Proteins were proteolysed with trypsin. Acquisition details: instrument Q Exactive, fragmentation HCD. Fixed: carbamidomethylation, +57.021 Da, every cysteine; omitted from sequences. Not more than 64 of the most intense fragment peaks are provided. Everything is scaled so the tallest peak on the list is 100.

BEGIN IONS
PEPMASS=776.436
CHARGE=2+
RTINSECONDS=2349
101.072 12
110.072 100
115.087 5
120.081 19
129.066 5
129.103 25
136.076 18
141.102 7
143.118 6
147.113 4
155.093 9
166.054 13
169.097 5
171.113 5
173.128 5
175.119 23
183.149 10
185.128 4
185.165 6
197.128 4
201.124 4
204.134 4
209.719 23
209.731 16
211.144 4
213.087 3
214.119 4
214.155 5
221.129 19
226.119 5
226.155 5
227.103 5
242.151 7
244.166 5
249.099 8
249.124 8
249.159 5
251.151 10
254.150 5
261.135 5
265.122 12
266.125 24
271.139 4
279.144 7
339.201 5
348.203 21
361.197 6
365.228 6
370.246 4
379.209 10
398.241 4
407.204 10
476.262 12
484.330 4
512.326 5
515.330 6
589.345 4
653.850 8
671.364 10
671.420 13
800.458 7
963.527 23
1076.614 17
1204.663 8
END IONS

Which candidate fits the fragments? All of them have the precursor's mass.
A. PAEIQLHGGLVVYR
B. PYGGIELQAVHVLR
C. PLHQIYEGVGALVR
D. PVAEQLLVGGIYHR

Chosen: C (PLHQIYEGVGALVR).

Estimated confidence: high, 99%
Annotation: {"Imm-Q": 101.07, "Imm-H": 110.07, "internal GA": 129.07, "Imm-Y": 136.08, "y1": 175.12, "a2": 183.15, "internal AL": 185.13, "b2": 211.14, "internal GVG": 214.12, "internal QI-28": 214.16, "internal QI": 242.15, "internal LH": 251.15, "internal HQ": 266.13, "b3": 348.20, "y3-17": 370.25, "internal LHQ": 379.21, "b4": 476.26, "y5": 515.33, "b5": 589.35, "y12^2+": 671.36, "y7": 671.42, "y8": 800.46, "y9": 963.53, "y10": 1076.61, "y11": 1204.66}